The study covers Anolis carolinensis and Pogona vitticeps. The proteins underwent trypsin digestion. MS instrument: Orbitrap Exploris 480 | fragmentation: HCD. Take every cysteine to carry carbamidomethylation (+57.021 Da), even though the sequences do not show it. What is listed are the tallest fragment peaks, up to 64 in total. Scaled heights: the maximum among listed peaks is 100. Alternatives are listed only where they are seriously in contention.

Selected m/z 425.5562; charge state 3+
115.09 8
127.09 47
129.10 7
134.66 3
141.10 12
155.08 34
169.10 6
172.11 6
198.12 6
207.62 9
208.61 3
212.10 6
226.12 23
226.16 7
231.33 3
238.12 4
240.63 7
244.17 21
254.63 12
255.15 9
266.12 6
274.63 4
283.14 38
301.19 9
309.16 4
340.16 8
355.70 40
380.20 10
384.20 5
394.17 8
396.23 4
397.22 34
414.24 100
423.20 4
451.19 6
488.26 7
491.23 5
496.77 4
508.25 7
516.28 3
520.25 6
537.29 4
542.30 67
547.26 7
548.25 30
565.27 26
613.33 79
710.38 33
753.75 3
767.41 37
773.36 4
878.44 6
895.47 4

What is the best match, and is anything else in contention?
GPAGPQGPSGAPGPK (confidence 0.98)

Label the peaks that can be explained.
613.33 = y7, 127.09 = a2, 355.70 = y8++, 283.14 = b4, 767.41 = y9, 155.08 = b2, 710.38 = y8, 548.25 = b7-NH3, 565.27 = b7, 226.12 = b3, 244.17 = y2, 141.10 = internal PA-CO, 380.20 = b5, 301.19 = y3, 255.15 = a4, 340.16 = internal GPQG, 226.16 = y2-H2O, 508.25 = b6, 547.26 = b7-H2O, 129.10 = y1-H2O, 169.10 = internal PA, 198.12 = a3, 878.44 = y10-NH3, 491.23 = b6-NH3, 384.20 = y9++, 895.47 = y10, 496.77 = y11++

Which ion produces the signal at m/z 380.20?
You are looking at b5 at m/z 380.20, which corresponds to the first 5 residues (GPAGP), charge 1+.

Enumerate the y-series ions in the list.
y2, y3, y7, y8, y9, y10 and y11.